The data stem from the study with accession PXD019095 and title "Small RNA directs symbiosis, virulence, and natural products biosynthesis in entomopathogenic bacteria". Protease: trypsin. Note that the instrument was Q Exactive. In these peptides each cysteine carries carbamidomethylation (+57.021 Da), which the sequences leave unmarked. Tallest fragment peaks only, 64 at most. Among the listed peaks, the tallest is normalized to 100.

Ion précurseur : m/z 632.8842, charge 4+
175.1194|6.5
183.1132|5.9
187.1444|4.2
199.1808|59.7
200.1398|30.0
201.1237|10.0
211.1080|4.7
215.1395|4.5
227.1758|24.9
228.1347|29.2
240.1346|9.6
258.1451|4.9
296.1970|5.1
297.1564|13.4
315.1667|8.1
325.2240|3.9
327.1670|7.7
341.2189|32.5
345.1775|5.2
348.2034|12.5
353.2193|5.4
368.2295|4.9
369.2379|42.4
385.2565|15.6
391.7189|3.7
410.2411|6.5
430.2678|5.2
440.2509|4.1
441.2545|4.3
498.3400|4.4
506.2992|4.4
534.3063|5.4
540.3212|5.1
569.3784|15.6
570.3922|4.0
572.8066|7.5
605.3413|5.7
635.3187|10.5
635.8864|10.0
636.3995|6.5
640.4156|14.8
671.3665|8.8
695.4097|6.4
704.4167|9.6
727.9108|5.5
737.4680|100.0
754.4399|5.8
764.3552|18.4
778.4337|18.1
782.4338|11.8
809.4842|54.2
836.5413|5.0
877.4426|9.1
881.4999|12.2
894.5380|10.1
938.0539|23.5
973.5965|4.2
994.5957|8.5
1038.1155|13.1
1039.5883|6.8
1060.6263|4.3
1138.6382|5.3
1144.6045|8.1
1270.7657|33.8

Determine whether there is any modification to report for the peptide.
None.

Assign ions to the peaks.
y1 175.1194
int. LS-H2O 183.1132
a2 199.1808
int. IN-CO 200.1398
int. LS 201.1237
b2 227.1758
int. IN 228.1347
int. PAA 240.1346
int. LSG 258.1451
int. NLS-H2O 297.1564
int. NLS 315.1667
b3 341.2189
int. SLSG 345.1775
int. PLH 348.2034
int. PAAI 353.2193
y3-NH3 368.2295
y7 2+ 369.2379
y3 385.2565
y4 498.3400
int. PLSHV 534.3063
y5 569.3784
y12 2+ 635.8864
y6 640.4156
y13-H2O 2+ 695.4097
y13 2+ 704.4167
y7 737.4680
y15 2+ 809.4842
y8 836.5413
y17 2+ 894.5380
y18 2+ 938.0539
y9 973.5965
y19 2+ 994.5957
y20 2+ 1038.1155
y10 1060.6263
y12 1270.7657

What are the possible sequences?
LINLSLSGIPLHPLSHVPAAIPLR - confident, 99%
Likely also present: GITVNVVAPGLIETDMLR (3+, m/z 633.35): y5 635.3187, b8 754.4399, y6 764.3552, y7 877.4426, y10 1144.6045